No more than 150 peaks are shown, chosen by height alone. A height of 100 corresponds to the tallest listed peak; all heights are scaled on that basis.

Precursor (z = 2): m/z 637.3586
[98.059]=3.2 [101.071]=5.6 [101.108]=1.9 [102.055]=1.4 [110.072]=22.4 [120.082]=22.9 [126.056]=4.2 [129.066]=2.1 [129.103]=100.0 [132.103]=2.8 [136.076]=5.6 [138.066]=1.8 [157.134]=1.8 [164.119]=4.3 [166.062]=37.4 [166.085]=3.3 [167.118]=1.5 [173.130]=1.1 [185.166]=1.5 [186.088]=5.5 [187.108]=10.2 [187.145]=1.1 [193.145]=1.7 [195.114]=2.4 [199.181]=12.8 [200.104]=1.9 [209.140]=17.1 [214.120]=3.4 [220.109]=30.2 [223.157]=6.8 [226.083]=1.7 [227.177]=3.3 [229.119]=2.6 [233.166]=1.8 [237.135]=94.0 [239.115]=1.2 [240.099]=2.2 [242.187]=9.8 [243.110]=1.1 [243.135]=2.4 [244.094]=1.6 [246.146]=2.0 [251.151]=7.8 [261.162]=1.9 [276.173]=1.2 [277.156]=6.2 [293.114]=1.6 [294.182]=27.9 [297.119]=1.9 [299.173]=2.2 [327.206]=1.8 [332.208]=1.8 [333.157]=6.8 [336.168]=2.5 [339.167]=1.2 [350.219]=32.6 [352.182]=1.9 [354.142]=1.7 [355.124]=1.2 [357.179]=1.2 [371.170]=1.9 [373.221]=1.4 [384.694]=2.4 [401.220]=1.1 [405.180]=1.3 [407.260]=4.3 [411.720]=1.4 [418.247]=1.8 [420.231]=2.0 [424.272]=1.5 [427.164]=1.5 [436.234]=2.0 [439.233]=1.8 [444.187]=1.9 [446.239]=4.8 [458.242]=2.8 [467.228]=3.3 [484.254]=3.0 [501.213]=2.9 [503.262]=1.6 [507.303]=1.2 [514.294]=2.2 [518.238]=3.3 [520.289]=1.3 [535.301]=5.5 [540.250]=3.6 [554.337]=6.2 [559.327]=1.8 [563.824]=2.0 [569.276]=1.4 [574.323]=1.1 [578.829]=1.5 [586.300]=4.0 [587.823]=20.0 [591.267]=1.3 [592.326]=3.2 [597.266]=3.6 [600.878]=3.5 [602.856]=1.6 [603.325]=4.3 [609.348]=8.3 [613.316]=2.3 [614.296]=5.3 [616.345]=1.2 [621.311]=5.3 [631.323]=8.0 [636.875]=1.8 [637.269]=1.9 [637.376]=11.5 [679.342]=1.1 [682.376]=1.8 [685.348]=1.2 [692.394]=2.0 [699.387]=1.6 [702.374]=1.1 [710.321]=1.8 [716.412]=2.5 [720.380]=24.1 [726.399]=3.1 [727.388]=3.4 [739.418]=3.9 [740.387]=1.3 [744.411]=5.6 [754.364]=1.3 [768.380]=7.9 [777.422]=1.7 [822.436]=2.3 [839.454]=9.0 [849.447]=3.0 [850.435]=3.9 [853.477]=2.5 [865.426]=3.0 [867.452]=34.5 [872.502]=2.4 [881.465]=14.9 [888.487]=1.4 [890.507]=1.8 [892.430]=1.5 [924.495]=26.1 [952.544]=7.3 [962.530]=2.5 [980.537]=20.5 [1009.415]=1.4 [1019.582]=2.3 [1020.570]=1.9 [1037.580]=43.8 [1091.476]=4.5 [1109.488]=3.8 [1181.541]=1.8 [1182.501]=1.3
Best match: VHLGQGQFLKF
Confidence: 99%
Modified residues: none; Formula: C61H92N16O14; Intensity explained: 52%; Cleavages seen: 9 of 10; Protein: Nestin (NES, P48681); Position in protein: 1596-1606; Measured neutral mass: 1272.703 Da
Annotated peaks:
* 101.07 = imm. Q
* 101.11 = imm. K
* 110.07 = imm. H
* 120.08 = imm. F
* 166.09 = y(1)
* 186.09 = int. GQ
* 209.14 = a(2)
* 223.16 = int. HL-CO
* 233.17 = int. FL-CO
* 237.14 = b(2)
* 242.19 = int. LK
* 243.11 = int. GQG
* 251.15 = int. HL
* 261.16 = int. FL
* 276.17 = y(2)-H2O
* 277.16 = y(2)-NH3
* 294.18 = y(2)
* 299.17 = int. LGQ
* 332.21 = b(3)-H2O
* 333.16 = int. GQF
* 350.22 = b(3)
* 352.18 = b(7)-NH3++
* 371.17 = int. GQGQ
* 436.23 = int. HLGQ
* 446.24 = int. GQFL
* 507.30 = a(5)
* 535.30 = b(5)
* 554.34 = y(4)
* 587.82 = y(10)++
* 592.33 = b(6)
* 702.37 = b(7)-H2O
* 720.38 = b(7)
* 739.42 = y(6)
* 839.45 = a(8)
* 849.45 = b(8)-H2O
* 867.45 = b(8)
* 924.50 = y(8)
* 952.54 = a(9)
* 962.53 = b(9)-H2O
* 980.54 = b(9)
* 1037.58 = y(9)

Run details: The sample comes from Homo sapiens. Experimental condition: extract: MHC class I immunoprecipitated peptides. The peptides were analyzed without enzymatic digestion. Acquisition was done on orbitrap.